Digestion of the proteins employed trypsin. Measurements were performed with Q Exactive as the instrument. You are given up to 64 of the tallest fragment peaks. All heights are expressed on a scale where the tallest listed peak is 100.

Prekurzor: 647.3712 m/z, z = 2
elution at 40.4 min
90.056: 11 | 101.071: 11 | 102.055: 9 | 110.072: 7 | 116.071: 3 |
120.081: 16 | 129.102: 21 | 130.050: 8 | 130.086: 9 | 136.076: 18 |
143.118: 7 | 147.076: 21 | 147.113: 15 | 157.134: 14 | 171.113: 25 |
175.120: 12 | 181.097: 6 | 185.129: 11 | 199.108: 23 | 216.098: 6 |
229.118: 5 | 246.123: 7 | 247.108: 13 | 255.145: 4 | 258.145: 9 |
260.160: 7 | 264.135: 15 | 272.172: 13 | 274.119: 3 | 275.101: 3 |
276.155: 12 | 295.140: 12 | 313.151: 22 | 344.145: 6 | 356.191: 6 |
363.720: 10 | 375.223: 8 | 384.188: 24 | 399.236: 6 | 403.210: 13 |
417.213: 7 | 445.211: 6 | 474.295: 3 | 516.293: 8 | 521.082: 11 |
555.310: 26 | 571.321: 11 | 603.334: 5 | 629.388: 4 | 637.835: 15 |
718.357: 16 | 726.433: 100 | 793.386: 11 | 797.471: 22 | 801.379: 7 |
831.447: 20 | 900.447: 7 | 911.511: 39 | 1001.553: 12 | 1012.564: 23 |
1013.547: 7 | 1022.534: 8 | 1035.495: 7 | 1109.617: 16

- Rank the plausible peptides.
  LAPTNAPLIMPR
Est. probability: 0.99

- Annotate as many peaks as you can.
  y1 +R 175.120 | y2 +P 272.172 | y3 +M 403.210 | y4 +I 516.293 | y5 +L 629.388 | y6 +P 726.433 | y6^2+ 363.720 | y7 +A 797.471 | y7^2+ 399.236 | y8 +N 911.511 | y9 +T 1012.564 | y10 +P 1109.617 | y10^2+ 555.310 | b2 +LA 185.129 | y2-NH3 255.145 | a2 157.134 | PTN-H2O internal 295.140 | PTN internal 313.151 | APTN internal 384.188

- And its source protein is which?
  Metallo-beta-lactamase domain-containing protein (MXAN_5386, Q1D1E0), residues 330 to 341.